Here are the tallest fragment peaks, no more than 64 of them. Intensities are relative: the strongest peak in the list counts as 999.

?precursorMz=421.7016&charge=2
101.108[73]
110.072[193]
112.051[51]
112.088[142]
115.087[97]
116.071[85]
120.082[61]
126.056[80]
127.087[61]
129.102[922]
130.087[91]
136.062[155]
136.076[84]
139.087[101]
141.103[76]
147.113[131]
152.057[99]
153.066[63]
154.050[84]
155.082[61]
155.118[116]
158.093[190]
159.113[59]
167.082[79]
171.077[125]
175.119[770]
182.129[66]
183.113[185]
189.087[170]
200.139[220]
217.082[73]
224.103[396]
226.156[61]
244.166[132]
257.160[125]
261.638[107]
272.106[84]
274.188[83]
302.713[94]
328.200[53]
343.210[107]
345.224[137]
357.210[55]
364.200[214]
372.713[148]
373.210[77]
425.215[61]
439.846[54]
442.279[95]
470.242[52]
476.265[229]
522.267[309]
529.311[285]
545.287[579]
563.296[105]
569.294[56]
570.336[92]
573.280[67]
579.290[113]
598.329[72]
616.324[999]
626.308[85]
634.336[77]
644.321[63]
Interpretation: KAS[+79.9663]MAVR (high, 99%)
Modifications: phosphorylation on S3
Formula: C31H60N11O12PS
Monoisotopic mass: 841.3881 Da
Matched intensity: 40%
Cleavages seen: 5 of 6
Organism: Neurospora crassa
Measured neutral mass: 841.389 Da
Order not fixed by the main ion series: K1-A2
Fragment assignments:
616.324: y6-H3PO4
175.119: y1
545.287: y5-H3PO4
476.265: y4
200.139: b2
158.093: y1-NH3
183.113: b2-NH3
372.713: precursor-H3PO4^2
112.088: imm. R-NH3
345.224: y3
257.160: y2-NH3
274.188: y2
101.108: a1
182.129: b2-H2O
328.200: y3-NH3

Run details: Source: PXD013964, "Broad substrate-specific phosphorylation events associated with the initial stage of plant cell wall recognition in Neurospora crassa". Sample: Neurospora crassa. Sample details: strain: FGSC 2489; genotype: wild type; medium: Vogel's salts, pre-grown on 2% sucrose; treatment: glucomannodextrins; dose: 2 mM; time: 2 minute; extract: IMAC phosphopeptide enrichment. Protein cleavage by trypsin. Instrument of acquisition: Q Exactive.